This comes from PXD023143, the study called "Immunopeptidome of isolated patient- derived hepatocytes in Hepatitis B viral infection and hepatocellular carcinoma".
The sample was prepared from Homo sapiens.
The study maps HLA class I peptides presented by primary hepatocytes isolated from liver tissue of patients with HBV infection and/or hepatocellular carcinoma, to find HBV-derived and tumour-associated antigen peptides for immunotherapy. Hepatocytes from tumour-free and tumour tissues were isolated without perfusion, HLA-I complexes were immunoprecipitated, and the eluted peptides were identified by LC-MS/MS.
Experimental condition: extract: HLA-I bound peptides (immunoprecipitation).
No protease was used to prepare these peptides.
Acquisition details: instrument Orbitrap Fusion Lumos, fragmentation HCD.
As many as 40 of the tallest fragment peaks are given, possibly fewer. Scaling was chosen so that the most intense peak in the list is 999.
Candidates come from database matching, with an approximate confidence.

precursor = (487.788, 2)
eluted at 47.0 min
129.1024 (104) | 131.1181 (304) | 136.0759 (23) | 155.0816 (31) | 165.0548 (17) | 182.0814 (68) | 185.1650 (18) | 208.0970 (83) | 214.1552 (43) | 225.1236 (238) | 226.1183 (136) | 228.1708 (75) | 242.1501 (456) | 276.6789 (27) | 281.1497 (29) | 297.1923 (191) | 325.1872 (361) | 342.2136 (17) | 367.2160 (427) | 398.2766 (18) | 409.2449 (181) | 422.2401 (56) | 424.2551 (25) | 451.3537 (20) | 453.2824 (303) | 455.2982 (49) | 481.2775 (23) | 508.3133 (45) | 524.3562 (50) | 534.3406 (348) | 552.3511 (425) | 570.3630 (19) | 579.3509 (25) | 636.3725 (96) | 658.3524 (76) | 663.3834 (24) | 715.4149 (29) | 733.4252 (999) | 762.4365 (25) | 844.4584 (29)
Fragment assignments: 182.0814: y1; 281.1497: y2; 409.2449: y3; 508.3133: y4; 579.3509: y5; 636.3725: y6; 733.4252: y7; 367.2160: y7²⁺; 242.1501: b2; 844.4584: y8-NH3; 225.1236: b2-NH3; 214.1552: a2; 155.0816: int. PG; 226.1183: int. QP; 228.1708: int. VK; 325.1872: int. PGAV; 398.2766: int. AVKV; 453.2824: int. PGAVK; 552.3511: int. PGAVKV; 136.0759: imm. Y
Likeliest peptide: IQPGAVKVY
Estimated confidence: confident, 99%
Mods: none | Chemical formula: C46H75N11O12 | Theoretical neutral mass: 973.5597 Da | Explained intensity: 73% | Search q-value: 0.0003 | Observed mass: 973.561 Da